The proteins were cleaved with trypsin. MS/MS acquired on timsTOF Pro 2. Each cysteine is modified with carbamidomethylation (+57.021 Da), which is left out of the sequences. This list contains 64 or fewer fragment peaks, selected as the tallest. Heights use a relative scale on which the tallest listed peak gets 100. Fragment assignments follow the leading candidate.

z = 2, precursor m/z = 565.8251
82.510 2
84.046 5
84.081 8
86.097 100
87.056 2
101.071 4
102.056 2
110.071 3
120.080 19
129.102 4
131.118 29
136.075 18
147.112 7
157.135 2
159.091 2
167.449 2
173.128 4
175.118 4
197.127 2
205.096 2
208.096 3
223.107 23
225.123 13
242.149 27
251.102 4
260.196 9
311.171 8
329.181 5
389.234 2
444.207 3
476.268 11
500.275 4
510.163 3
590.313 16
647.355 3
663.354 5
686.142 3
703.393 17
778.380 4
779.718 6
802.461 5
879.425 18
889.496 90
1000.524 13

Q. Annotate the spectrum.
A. 147.112 -> y1, 260.196 -> y2, 389.234 -> y3, 476.268 -> y4, 590.313 -> y5, 703.393 -> y6, 802.461 -> y7, 889.496 -> y8, 242.149 -> b2, 329.181 -> b3, 129.102 -> y1-H2O, 1000.524 -> y9-NH3, 500.275 -> y9-H2O²⁺, 225.123 -> b2-NH3, 311.171 -> b3-H2O, 444.207 -> int INSE, 84.081 -> imm K-NH3, 86.097 -> imm L/I, 87.056 -> imm N, 101.071 -> imm Q, 102.056 -> imm E

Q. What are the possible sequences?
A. IQSVINSELK
Estimated confidence: 99%

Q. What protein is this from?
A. Tyrosyl-DNA phosphodiesterase (TDP2, Q3SE74), residues 292 to 301 (shared; other genes: 1).

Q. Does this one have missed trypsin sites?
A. None were missed.

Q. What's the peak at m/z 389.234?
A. It is y3 at m/z 389.234: the last 3 residues (ELK), charge 1+.